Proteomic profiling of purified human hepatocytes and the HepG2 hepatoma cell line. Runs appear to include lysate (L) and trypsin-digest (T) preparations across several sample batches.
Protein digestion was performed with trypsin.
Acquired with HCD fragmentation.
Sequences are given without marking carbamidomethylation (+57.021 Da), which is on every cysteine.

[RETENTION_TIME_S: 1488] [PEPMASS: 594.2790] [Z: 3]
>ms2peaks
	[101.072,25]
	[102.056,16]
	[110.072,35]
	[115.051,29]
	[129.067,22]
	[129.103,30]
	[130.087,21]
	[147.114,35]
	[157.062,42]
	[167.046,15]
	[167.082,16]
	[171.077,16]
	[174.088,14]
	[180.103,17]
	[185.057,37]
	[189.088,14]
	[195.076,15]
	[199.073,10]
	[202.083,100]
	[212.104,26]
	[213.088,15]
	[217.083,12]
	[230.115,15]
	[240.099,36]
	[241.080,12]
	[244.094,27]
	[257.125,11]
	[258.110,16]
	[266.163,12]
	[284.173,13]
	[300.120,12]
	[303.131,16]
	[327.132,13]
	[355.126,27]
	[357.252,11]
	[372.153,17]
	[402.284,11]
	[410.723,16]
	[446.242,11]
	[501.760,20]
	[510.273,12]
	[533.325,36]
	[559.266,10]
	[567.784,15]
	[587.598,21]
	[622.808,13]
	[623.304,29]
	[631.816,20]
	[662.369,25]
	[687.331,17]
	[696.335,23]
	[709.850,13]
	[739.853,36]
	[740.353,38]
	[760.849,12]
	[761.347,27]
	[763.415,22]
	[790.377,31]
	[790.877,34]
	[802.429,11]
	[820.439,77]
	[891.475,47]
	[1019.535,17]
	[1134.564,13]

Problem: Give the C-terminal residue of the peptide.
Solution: Lysine, K.

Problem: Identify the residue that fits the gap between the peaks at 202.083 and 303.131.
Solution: The observed gap, 101.048, agrees with the residue mass of threonine (T), 101.048.

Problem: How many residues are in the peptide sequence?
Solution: 16 amino acid residues.

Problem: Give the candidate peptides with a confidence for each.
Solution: SNTSEQDQAGTEMRVK (prob. 99%)

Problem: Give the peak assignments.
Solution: {"202.08": "b2", "820.44": "y7", "891.48": "y8", "740.35": "y13++ isotope", "185.06": "b2-NH3", "533.33": "y4", "739.85": "y13++", "240.10": "internal EQ-H2O", "147.11": "y1", "790.88": "y14++ isotope", "790.38": "y14++", "129.10": "y1-H2O", "623.30": "y11-NH3++", "244.09": "internal QD", "212.10": "internal AGT-H2O", "101.07": "immonium Q", "662.37": "y5", "696.34": "y12++", "129.07": "internal AG", "763.42": "y6", "130.09": "y1-NH3", "631.82": "y11++", "501.76": "y9-NH3++", "1019.54": "y9", "687.33": "y12-H2O++", "372.15": "b4-H2O", "102.06": "immonium E", "410.72": "y7++", "171.08": "internal TS-H2O", "258.11": "internal EQ", "303.13": "b3", "230.12": "internal AGT", "567.78": "y10++", "189.09": "internal TS", "174.09": "a2", "622.81": "y11-H2O++", "1134.56": "y10", "217.08": "internal SE", "510.27": "y9++", "402.28": "y3", "257.13": "internal QAG", "802.43": "y7-H2O", "446.24": "y8++", "199.07": "internal SE-H2O"}

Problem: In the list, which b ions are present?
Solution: b2 and b3.

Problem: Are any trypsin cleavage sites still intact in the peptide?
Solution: No cut occurred after R14, so the count is 1.